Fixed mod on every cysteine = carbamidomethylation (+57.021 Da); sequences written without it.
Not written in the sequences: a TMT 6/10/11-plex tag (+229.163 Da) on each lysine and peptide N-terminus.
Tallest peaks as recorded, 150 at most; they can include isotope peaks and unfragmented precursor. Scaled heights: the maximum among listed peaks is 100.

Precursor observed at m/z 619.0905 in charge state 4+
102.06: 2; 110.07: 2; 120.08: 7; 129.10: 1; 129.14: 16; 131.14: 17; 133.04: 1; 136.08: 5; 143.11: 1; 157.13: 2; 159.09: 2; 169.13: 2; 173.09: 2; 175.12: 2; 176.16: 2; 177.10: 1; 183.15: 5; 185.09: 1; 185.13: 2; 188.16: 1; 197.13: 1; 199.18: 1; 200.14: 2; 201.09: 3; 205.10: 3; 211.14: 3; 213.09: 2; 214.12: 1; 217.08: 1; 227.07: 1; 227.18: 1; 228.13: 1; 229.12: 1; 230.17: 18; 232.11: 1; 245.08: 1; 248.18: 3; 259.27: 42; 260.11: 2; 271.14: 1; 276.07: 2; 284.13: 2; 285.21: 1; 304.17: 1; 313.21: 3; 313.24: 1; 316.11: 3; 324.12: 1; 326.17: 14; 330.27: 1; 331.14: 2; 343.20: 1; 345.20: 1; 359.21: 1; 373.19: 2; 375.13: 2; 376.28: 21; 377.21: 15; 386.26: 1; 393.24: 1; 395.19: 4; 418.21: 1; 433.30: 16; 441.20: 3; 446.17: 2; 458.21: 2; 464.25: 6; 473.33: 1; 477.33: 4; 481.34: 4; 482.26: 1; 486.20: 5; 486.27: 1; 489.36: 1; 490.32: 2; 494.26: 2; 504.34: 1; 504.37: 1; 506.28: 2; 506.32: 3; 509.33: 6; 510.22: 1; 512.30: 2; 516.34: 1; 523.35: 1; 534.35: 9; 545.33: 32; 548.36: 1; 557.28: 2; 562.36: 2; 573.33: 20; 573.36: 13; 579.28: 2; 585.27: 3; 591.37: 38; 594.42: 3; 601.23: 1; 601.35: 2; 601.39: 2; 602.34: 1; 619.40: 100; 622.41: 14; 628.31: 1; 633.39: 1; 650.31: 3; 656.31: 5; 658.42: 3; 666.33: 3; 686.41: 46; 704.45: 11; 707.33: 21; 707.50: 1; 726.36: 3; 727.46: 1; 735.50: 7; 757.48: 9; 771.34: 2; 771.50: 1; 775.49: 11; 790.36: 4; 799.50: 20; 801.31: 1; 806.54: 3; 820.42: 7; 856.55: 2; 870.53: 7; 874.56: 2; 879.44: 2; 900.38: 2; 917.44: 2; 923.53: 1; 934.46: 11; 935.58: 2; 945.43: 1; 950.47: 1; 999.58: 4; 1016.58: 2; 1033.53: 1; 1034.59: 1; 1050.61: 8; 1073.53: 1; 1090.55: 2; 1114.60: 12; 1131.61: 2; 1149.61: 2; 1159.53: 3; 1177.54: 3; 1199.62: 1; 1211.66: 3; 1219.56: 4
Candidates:
1. M[Oxidation]PVLIAEDPLDCVAIGTGK (confidence 99%)
Modified residues: oxidation on M1
Molecular formula: C103[13C]8H187N23[15N]2O33S2
Monoisotopic mass: 2472.3374 Da
Precursor error: -1.8 ppm
Backbone bonds with an ion: 17 of 18
Species: Bacillus subtilis
Order taken from the database: P2-V3
Peaks accounted for: imm E = 102.06; reporter = 129.14; reporter = 131.14; imm C(cam) = 133.04; int. IA-CO = 157.13; int. PV-CO = 169.13; int. AE-CO = 173.09; int. PL-CO = 183.15; int. DP-CO = 185.09; int. IA = 185.13; int. PV = 197.13; int. LI-CO = 199.18; int. AE = 201.09; int. PL = 211.14; int. DP = 213.09; int. ED-CO = 217.08; int. ED-H2O = 227.07; int. LI = 227.18; int. LD = 229.12; tag ion = 230.17; int. CV-CO = 232.11; int. ED = 245.08; int. CV = 260.11; int. DC = 276.07; int. AED = 316.11; int. DPL = 326.17; int. CVA = 331.14; int. AIGT = 343.20; int. DCV = 375.13; y1 = 376.28; b1 = 377.21; y2 = 433.30; int. DPLD = 441.20; int. DCVA = 446.17; int. PLDC = 486.20; b3-CH4SO = 509.33; y3-H2O = 516.34; y3 = 534.35; a3 = 545.33; b3 = 573.33; y4-H2O = 573.36; int. PLDCV = 585.27; y4 = 591.37; b4-CH4SO = 622.41; int. PLDCVA = 656.31; a4 = 658.42; b4 = 686.41; y5 = 704.45; b5-CH4SO = 735.50; y6-H2O = 757.48; a5 = 771.50; y6 = 775.49; b5 = 799.50; b6-CH4SO = 806.54; y7-H2O = 856.55; b6 = 870.53; y7 = 874.56; b7-CH4SO = 935.58; b7 = 999.58; y8-H2O = 1016.58; y8 = 1034.59; b8-CH4SO = 1050.61; b8 = 1114.60; y9-H2O = 1131.61; y9 = 1149.61; b9 = 1211.66

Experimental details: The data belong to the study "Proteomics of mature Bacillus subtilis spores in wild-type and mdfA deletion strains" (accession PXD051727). Species: Bacillus subtilis PY79. Spores lysed in 8 M urea, reduced with TCEP, alkylated with chloroacetamide, digested with LysC and trypsin, C18 desalted, TMT10plex labelled, high-pH reversed-phase fractionated into 8 fractions; nano-UPLC C18 with Orbitrap Fusion Lumos HCD data-dependent acquisition. Experimental condition: strain: PY79; material: mature spores; extract: high pH reversed-phase peptide fraction; fraction: 4. Digested with trypsin.